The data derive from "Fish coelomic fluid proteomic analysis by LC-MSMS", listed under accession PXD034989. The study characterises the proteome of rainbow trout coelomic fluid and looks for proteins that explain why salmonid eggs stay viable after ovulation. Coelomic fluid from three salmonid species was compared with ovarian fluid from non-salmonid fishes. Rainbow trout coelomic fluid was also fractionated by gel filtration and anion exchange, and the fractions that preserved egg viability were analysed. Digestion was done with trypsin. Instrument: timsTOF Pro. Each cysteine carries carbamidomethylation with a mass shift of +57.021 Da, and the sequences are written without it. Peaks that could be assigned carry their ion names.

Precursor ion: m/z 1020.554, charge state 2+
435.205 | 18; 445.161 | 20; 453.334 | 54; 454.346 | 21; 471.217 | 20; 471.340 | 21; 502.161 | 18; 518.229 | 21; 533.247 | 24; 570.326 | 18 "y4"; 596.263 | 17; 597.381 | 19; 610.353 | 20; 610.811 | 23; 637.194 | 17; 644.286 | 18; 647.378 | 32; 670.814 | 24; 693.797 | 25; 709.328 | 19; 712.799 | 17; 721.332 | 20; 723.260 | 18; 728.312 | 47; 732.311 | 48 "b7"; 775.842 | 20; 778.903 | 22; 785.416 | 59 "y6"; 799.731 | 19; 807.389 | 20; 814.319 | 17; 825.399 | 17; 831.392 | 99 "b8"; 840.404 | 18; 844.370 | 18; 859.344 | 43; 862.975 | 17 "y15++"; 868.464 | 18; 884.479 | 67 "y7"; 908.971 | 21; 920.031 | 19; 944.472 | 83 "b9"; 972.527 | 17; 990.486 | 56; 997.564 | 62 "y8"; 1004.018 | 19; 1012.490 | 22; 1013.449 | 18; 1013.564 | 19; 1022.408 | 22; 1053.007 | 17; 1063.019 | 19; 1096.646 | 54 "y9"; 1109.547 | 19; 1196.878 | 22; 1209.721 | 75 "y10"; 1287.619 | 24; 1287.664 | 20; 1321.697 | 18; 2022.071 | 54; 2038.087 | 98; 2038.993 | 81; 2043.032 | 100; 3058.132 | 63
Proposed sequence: DSLNSNTVLVLVNTIYFK (0.90)
Calculated monoisotopic mass: 2039.0939 Da
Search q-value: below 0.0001
Order not shown by the fragments: D1-L3, N4-T7, N13-T14, I15-K18